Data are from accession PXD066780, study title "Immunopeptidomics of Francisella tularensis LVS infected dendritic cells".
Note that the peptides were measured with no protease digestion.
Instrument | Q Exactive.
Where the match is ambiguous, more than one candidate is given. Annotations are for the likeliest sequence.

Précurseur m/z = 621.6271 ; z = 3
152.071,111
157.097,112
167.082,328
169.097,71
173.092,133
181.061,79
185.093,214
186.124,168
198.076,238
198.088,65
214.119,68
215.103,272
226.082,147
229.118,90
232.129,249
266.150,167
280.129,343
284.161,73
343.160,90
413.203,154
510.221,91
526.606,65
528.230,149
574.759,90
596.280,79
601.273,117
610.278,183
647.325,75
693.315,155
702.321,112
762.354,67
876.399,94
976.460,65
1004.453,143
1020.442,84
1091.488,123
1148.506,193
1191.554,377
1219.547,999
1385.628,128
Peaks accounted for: b12 = 1219.547; a12 = 1191.554; internal PS-H2O = 167.082; y2-NH3 = 215.103; y2 = 232.129; internal PS = 185.093; b11 = 1148.506; b12++ = 610.278; internal PSV-H2O = 266.150; b14-H2O++ = 693.315; internal PSVE = 413.203; b14-H2O = 1385.628; b10 = 1091.488; b12-H2O++ = 601.273; internal PS-CO = 157.097; b14++ = 702.321; b7 = 876.399; y3-H2O = 343.160; internal VE = 229.118; b11++ = 574.759; b9 = 1020.442; internal PSV = 284.161; internal AP = 169.097; y2-H2O = 214.119; b2-H2O = 198.088
Putative peptide: TNNQDFRGSAGAPSVENV
Estimated confidence: 0.90
Matched intensity: 70%
Cleavages seen: 7 of 17
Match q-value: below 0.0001
Protein: Protein phosphatase 1A (Ppm1a, P49443)
Location: 80-97
Species: Mus musculus
Measured neutral mass: 1861.859 Da